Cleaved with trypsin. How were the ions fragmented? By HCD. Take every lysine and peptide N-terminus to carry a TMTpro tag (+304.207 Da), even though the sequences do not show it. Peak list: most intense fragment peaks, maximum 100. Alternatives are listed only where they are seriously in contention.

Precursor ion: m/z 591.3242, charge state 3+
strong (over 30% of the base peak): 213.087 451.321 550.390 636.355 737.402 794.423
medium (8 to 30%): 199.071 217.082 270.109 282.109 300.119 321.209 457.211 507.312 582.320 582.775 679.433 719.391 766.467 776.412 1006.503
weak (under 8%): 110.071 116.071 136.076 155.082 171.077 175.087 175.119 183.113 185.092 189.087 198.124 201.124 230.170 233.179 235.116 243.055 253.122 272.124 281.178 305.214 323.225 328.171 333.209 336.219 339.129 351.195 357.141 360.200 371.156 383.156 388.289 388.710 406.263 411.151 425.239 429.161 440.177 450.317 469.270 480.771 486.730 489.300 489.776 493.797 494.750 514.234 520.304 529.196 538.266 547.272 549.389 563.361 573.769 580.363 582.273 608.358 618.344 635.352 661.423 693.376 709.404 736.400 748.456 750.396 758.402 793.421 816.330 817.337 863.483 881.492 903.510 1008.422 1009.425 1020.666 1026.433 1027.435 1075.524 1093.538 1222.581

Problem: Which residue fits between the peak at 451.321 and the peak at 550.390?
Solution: Observed difference: 99.069. Matching residue: valine (V). Residue mass: 99.068.

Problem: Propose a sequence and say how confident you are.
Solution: {"TTETGPDSEVK": "very high"}

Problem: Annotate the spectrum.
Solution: 451.321 = y1, 550.390 = y2, 679.433 = y3, 766.467 = y4, 881.492 = y5, 489.776 = y6(2+), 406.263 = b1, 507.312 = b2, 636.355 = b3, 737.402 = b4, 794.423 = b5, 1006.503 = b7, 1093.538 = b8, 1222.581 = b9, 661.423 = y3-18, 748.456 = y4-18, 863.483 = y5-18, 480.771 = y6-18(2+), 489.300 = b2-18, 618.344 = b3-18, 719.391 = b4-18, 776.412 = b5-18, 1075.524 = b8-18, 608.358 = a3, 709.404 = a4, 155.082 = internal GP, 185.092 = internal PD-28, 189.087 = internal SE-28, 199.071 = internal SE-18, 213.087 = internal PD, 217.082 = internal SE, 270.109 = internal GPD, 282.109 = internal PDS-18, 300.119 = internal PDS, 357.141 = internal GPDS, 371.156 = internal TGPD, 429.161 = internal PDSE, 305.214 = tag ion

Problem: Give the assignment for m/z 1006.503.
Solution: m/z 1006.503 is assigned as b7, that is, the first 7 residues (TTETGPD), charge 1+.